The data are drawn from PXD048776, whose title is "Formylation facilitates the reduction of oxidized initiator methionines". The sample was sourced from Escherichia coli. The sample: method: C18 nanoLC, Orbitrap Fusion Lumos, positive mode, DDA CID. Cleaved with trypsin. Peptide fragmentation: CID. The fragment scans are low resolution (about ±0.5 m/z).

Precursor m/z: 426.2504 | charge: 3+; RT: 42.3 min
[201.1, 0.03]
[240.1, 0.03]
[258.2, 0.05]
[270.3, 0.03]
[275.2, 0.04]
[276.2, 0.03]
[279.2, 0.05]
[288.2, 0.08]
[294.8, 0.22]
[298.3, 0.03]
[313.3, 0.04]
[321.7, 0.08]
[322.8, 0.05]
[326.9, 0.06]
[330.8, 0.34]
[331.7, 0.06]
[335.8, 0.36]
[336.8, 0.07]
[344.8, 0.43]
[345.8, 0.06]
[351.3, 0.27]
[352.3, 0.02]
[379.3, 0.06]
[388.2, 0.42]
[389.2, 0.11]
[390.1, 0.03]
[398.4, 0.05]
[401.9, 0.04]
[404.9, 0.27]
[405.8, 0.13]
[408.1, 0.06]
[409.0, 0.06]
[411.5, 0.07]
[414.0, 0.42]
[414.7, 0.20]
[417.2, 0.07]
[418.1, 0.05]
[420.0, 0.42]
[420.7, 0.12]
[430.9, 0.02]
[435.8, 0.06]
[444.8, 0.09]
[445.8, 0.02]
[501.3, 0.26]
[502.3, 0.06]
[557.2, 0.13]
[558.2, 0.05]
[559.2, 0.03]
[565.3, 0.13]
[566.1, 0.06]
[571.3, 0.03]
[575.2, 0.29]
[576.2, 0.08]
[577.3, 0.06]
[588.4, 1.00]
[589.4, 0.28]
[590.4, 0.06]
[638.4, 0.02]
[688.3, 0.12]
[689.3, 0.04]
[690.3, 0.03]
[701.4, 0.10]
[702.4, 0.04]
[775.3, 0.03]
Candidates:
1) M[Oxidation]KPTTISLLQK picked at isotope +1 (confidence 90%)
Chemical formula: C56H102N14O17S
Explained intensity: 62%
Observed mass: 1275.729 Da (M+1 peak)
Annotation: 588.4 (y5) | 344.8 (b6++) | 388.2 (y3) | 420.0 (prec-H2O+++) | 335.8 (b6-H2O++) | 575.2 (b5) | 589.4 (y5 13C) | 351.3 (y6++) | 501.3 (y4) | 294.8 (y5++) | 557.2 (b5-H2O) | 565.3 (b10++ or y10++) | 688.3 (b6) | 389.2 (y3 13C) | 701.4 (y6) | 444.8 (b8++) | 576.2 (b5 13C) | 288.2 (b5++) | 502.3 (y4 13C) | 558.2 (b5-H2O 13C) | 689.3 (b6 13C) | 702.4 (y6 13C) | 275.2 (y2) | 775.3 (b7)